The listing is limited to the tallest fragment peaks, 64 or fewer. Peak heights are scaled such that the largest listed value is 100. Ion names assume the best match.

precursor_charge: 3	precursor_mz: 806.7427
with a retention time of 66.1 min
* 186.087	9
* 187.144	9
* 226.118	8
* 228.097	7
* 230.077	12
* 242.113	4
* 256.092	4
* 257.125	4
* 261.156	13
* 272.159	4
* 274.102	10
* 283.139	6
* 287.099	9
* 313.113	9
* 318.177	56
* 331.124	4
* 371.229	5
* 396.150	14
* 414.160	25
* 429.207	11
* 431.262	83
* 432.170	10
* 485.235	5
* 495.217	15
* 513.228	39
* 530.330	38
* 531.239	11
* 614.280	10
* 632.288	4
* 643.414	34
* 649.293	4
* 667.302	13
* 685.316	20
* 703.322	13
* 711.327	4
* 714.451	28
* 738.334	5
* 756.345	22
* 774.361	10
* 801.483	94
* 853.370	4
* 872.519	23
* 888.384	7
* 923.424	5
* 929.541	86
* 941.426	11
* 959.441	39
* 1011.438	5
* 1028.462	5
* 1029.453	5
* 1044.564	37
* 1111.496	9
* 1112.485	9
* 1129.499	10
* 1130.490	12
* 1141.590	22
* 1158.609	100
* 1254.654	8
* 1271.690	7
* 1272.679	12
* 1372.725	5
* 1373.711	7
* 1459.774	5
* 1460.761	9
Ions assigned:
y2	261.156
y3	318.177
y4	431.262
y5	530.330
y6	643.414
y7	714.451
y8	801.483
y9	872.519
y10	929.541
y11	1044.564
y12	1158.609
y13	1271.690
y14	1372.725
y15	1459.774
b3	274.102
b4	331.124
b5	432.170
b6	531.239
b7	632.288
b8	703.322
b9	774.361
b11	959.441
y12-17	1141.590
y13-17	1254.654
b3-18	256.092
b4-18	313.113
b5-18	414.160
b6-18	513.228
b7-18	614.280
b8-18	685.316
b9-18	756.345
b11-18	941.426
b12-18	1028.462
b12-17	1029.453
b13-18	1129.499
b13-17	1130.490
int. AN	186.087
int. ND	230.077
int. AAN	257.125
int. VTA	272.159
int. NDG	287.099
int. SALV	371.229
Leading candidate: DGTGTVTAANASTLNDGASALVLGNK
Confidence in the match: 99%
Molecular formula: C99H168N30O40
Calculated mass: 2417.2034 Da
Bonds covered: 21 of 25
Species: Sordaria macrospora
Residues whose order the peaks leave open: D1-T3, N10-A11, N25-K26

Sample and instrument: The biological source of the sample is Sordaria macrospora. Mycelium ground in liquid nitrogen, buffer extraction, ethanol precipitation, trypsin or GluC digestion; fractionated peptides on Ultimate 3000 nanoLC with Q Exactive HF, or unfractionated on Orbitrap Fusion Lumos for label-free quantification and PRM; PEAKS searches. Sample conditions: strain: R19027 (wild type); genotype: wild type; genome: PRJNA391581; material: mycelium; time: 7 days; medium: BMM liquid medium; method: trypsin digestion, pH 8. Digest: trypsin.